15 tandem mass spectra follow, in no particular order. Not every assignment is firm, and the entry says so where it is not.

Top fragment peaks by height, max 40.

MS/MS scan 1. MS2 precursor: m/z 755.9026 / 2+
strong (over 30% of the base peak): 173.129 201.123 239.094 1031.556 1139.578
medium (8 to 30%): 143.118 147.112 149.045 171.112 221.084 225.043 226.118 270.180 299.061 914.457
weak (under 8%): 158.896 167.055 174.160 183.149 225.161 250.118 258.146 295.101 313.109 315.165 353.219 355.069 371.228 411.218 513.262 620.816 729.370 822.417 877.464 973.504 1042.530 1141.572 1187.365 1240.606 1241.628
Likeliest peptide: GIVTPQMSATLTYK picked at isotope +1
Confidence in the match: 99%
Runners-up: nothing close
Monoisotopic mass: 1508.7909 Da
From protein: Cohesin subunit scc-3 (scc-3, Q19555)
Protein's organism: Caenorhabditis elegans
Marked peaks:
147.112	y_1 +K
411.218	y_3 +TY
914.457	y_8
1042.530	y_9 +Q
1139.578	y_10 +P
1240.606	y_11 +T
620.816	y_11++
171.112	b_2 +GI
270.180	b_3 +V
371.228	b_4 +T
513.262	y_9-NH3++
353.219	b_4-H2O
143.118	a_2
173.129	int VT-CO
201.123	int VT
226.118	int PQ

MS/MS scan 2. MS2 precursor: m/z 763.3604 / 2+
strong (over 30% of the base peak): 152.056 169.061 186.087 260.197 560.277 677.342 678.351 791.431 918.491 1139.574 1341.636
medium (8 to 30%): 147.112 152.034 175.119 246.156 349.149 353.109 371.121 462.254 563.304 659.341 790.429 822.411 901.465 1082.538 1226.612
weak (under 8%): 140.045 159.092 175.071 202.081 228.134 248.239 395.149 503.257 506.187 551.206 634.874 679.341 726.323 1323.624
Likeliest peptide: GQNSGYQ[Deamidated]INTSDLK
Confidence in the match: 35%
Runners-up: GQN[Deamidated]SGYQINTSDLK [15%]
Positional isomers that this scan does not fully resolve.
Marked peaks (best match):
147.112	y_1 +K
260.197	y_2 +L
462.254	y_4 +SD
563.304	y_5 +T
677.342	y_6 +N
790.429	y_7 +I
1082.538	y_9 +YQ[Deamidated]
186.087	b_2 +GQ
659.341	y_6-H2O
901.465	y_8-H2O
169.061	b_2-NH3
202.081	int NS
228.134	int IN

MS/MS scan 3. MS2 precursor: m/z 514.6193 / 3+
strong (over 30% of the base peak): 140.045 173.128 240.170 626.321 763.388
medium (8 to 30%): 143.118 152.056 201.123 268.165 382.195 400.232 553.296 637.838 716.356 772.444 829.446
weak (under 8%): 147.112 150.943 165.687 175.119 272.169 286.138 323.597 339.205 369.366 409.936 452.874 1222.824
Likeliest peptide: [Carbamidomethyl]-PLAVDLLHPEPQR
Confidence in the match: 70%
Runners-up: nothing close
Marked peaks:
175.119	y_1 +R
400.232	y_3 +PQ
626.321	y_5 +PE
763.388	y_6 +H
382.195	y_6++
637.838	y_11++
268.165	b_2 +[Carbamidomethyl]-PL
339.205	b_3 +A
553.296	b_5 +VD
240.170	a_2
286.138	int AVD

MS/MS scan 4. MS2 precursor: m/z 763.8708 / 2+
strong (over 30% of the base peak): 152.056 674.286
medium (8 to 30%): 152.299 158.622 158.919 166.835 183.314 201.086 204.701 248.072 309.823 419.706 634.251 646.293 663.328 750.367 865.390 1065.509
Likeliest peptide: EALFSLDSPYMPR picked at isotope +1
Confidence in the match: 90%
Runners-up: nothing close
Monoisotopic mass: 1524.7283 Da
From protein: Midasin (CELE_F55F10.1, L8E6W9)
Protein's organism: Caenorhabditis elegans
Marked peaks:
663.328	y_5
750.367	y_6 +S
865.390	y_7 +D
1065.509	y_9 +SL
201.086	b_2 +EA
646.293	y_5-NH3

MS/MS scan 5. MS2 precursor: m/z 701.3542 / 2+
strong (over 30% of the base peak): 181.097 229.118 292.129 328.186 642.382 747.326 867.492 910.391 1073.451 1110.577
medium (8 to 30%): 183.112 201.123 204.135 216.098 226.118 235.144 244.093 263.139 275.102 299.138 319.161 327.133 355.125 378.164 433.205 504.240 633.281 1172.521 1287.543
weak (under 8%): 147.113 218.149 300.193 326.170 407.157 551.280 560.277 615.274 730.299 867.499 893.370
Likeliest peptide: YQN[Deamidated]QPQPLDVAK
Confidence in the match: 98%
Runners-up: nothing close
Monoisotopic mass: 1400.6936 Da
From protein: Nuclear anchorage protein 1 (anc-1, Q9N4M4)
Protein's organism: Caenorhabditis elegans
Marked peaks:
147.113	y_1 +K
218.149	y_2 +A
642.382	y_6
867.492	y_8 +PQ
1110.577	y_10 +N[Deamidated]Q
292.129	b_2 +YQ
407.157	b_3 +N[Deamidated]
201.123	y_2-NH3
300.193	y_3-NH3
275.102	b_2-NH3
326.170	int PLD
328.186	int LDV
551.280	int PQPLD

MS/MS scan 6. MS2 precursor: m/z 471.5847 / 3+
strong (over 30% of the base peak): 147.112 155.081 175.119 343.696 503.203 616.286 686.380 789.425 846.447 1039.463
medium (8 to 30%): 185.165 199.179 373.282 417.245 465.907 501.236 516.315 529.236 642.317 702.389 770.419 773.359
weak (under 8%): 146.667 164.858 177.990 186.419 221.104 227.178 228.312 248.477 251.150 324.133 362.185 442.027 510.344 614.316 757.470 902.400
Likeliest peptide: NEREIMEHLLK picked at isotope +1
Confidence in the match: 99%
Runners-up: nothing close
Monoisotopic mass: 1410.7289 Da
From protein: Splicing factor 3B subunit 1 domain-containing protein (sftb-1, G5EEQ8)
Protein's organism: Caenorhabditis elegans
Marked peaks:
147.112	y_1 +K
373.282	y_3 +LL
510.344	y_4 +H
770.419	y_6 +ME
529.236	b_4
642.317	b_5 +I
773.359	b_6 +M
902.400	b_7 +E
1039.463	b_8 +H

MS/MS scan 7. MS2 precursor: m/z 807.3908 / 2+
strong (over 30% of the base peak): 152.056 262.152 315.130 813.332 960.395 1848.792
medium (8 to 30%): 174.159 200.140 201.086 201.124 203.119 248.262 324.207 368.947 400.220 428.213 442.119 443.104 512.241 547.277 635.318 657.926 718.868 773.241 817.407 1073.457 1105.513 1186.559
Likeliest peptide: AENILIFDAN[Deamidated]DYSK
Confidence in the match: 85%
Runners-up: nothing close
Monoisotopic mass: 1612.7621 Da
From protein: Putative serine/threonine-protein kinase C01C4.3 (C01C4.3, Q11090)
Protein's organism: Caenorhabditis elegans
Marked peaks:
512.241	y_4
813.332	y_7 +DAN[Deamidated]
960.395	y_8 +F
1186.559	y_10 +LI
201.086	b_2 +AE
315.130	b_3 +N
428.213	b_4 +I
400.220	a_4

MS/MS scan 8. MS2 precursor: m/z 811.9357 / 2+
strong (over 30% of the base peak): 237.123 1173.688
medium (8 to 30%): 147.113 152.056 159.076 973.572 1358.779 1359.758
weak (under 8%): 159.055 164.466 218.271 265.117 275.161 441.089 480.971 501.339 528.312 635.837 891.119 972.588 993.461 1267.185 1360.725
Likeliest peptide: TYNASITLQ[Deamidated]EQLIK
Confidence in the match: 50%
Runners-up: TYNASITLQEQ[Deamidated]LIK [15%]
Positional isomers that this scan does not fully resolve.
Marked peaks (best match):
147.113	y_1 +K
501.339	y_4 +QLI
973.572	y_8
1173.688	y_10 +SI
1358.779	y_12 +NA
265.117	b_2 +TY
237.123	a_2
159.076	int AS

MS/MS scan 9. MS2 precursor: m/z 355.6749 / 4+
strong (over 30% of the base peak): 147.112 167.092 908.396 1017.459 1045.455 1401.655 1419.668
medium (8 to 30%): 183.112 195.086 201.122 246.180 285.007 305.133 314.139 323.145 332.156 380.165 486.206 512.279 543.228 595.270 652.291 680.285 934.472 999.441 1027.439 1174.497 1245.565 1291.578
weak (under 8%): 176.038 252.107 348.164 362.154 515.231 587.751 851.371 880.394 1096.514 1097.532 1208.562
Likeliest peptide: HGQYH[Carbamidomethyl]LDHEVK
Confidence in the match: 60%
Runners-up: H[Carbamidomethyl]GQYHLDHEVK [10%]
Positional isomers that this scan does not fully resolve.
Marked peaks (best match):
147.112	y_1 +K
246.180	y_2 +V
512.279	y_4 +HE
934.472	y_7 +H[Carbamidomethyl]LD
1097.532	y_8 +Y
195.086	b_2 +HG
323.145	b_3 +Q
486.206	b_4 +Y
680.285	b_5 +H[Carbamidomethyl]
908.396	b_7 +LD
1045.455	b_8 +H
1174.497	b_9 +E
587.751	b_9++
1208.562	y_9-NH3
305.133	b_3-H2O
1027.439	b_8-H2O
167.092	a_2
652.291	a_5
1017.459	a_8
1419.668	parent
543.228	int GQYH[Carbamidomethyl]

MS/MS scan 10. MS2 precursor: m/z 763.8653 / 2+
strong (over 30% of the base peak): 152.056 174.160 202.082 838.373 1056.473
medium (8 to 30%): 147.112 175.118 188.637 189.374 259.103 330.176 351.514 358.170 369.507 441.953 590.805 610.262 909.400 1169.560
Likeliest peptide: NSGVLFAN[Deamidated]DANFTR
Confidence in the match: 45%
Runners-up: NSGVLFANDAN[Deamidated]FTR [45%]
Positional isomers that this scan does not fully resolve.
From protein: 26S rRNA (cytosine-C(5))-methyltransferase nsun-1 (nsun-1, Q9TYV5)
Protein's organism: Caenorhabditis elegans
Marked peaks (best match):
175.118	y_1 +R
838.373	y_7
909.400	y_8 +A
1056.473	y_9 +F
1169.560	y_10 +L
202.082	b_2 +NS
259.103	b_3 +G
358.170	b_4 +V
330.176	a_4

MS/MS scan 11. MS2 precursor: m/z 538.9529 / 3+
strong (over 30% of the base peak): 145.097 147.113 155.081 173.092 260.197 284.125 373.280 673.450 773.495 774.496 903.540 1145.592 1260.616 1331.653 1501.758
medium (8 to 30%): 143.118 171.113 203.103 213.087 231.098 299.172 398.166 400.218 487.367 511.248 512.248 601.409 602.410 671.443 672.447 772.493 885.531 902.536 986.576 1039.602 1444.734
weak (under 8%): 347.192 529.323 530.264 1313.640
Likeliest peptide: LGLAN[Deamidated]NSIRQAEAEK
Confidence in the match: 90%
Runners-up: LGLANN[Deamidated]SIRQAEAEK [5%]
Positional isomers that this scan does not fully resolve.
Monoisotopic mass: 1613.8373 Da
From protein: AMPK1_CBM domain-containing protein (CELE_F46H5.7, H2L049)
Protein's organism: Caenorhabditis elegans
Marked peaks (best match):
147.113	y_1 +K
347.192	y_3 +AE
1145.592	y_10
1260.616	y_11 +N[Deamidated]
1331.653	y_12 +A
1444.734	y_13 +L
1501.758	y_14 +G
171.113	b_2 +LG
1313.640	y_12-H2O
143.118	a_2

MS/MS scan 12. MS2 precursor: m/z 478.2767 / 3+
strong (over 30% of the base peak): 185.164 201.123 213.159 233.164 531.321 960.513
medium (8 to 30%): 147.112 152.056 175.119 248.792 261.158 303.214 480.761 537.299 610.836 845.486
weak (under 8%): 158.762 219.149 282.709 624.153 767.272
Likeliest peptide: IVFLN[Deamidated]SNIIDRK
Confidence in the match: 95%
Runners-up: nothing close
Monoisotopic mass: 1431.8086 Da
From protein: Retinol dehydrogenase 13 (dhs-24, Q9U1Y6)
Protein's organism: Caenorhabditis elegans
Marked peaks:
147.112	y_1 +K
303.214	y_2 +R
531.321	y_4 +ID
845.486	y_7 +SNI
960.513	y_8 +N[Deamidated]
480.761	y_8++
537.299	y_9++ +L
610.836	y_10++ +F
213.159	b_2 +IV
185.164	a_2
233.164	int FL-CO
261.158	int FL

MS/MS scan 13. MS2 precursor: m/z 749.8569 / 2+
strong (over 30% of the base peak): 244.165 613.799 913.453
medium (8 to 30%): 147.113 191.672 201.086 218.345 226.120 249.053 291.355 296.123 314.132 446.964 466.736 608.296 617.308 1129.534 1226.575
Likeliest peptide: EAAPSEPTQEDVPK picked at isotope +1
Confidence in the match: 90%
Runners-up: nothing close
Monoisotopic mass: 1496.6995 Da
From protein: Titin homolog (ttn-1, G4SLH0)
Protein's organism: Caenorhabditis elegans
Marked peaks:
147.113	y_1 +K
244.165	y_2 +P
913.453	y_8
1129.534	y_10 +SE
1226.575	y_11 +P
613.799	y_11++
201.086	b_2 +EA
296.123	int PSE-H2O
314.132	int PSE

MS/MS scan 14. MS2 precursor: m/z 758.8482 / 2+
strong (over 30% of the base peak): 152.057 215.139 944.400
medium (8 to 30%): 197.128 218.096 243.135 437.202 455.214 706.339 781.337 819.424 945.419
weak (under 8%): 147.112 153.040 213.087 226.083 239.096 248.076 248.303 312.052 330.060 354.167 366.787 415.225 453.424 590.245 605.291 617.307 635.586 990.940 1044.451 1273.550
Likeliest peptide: EIETVYTESGEMK picked at isotope +1
Confidence in the match: 85%
Runners-up: nothing close
Monoisotopic mass: 1514.6810 Da
From protein: Nuclear Pore complex Protein (npp-3, Q21436)
Protein's organism: Caenorhabditis elegans
Marked peaks:
147.112	y_1 +K
781.337	y_7
944.400	y_8 +Y
1273.550	y_11 +ETV
243.135	b_2 +EI
354.167	b_3-H2O
455.214	b_4-H2O
215.139	a_2

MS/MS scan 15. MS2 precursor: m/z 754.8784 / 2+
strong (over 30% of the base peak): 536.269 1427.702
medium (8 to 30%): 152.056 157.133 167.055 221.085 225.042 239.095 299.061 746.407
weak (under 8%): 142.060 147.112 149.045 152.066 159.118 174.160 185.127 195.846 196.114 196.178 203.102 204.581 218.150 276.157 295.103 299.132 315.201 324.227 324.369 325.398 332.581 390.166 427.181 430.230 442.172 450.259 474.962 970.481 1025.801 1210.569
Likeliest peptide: TTMNNSIPIPYEK picked at isotope +1
Confidence in the match: 65%
Runners-up: nothing close
Marked peaks:
147.112	y_1 +K
276.157	y_2 +E
536.269	y_4 +PY
746.407	y_6 +PI
203.102	b_2 +TT

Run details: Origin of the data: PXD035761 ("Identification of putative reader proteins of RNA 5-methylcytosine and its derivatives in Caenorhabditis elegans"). Organism(s): Caenorhabditis elegans. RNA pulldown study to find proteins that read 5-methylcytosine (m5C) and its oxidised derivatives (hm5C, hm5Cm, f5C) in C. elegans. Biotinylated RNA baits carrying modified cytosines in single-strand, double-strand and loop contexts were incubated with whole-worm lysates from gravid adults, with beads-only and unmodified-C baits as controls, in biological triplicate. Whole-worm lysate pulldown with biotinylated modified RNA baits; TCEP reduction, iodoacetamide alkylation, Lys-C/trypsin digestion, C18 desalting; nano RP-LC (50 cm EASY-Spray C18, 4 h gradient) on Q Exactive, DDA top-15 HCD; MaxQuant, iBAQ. Digestion: trypsin. The mass spectrometer was Q Exactive. Note that fragments of known charge are reported as if singly charged.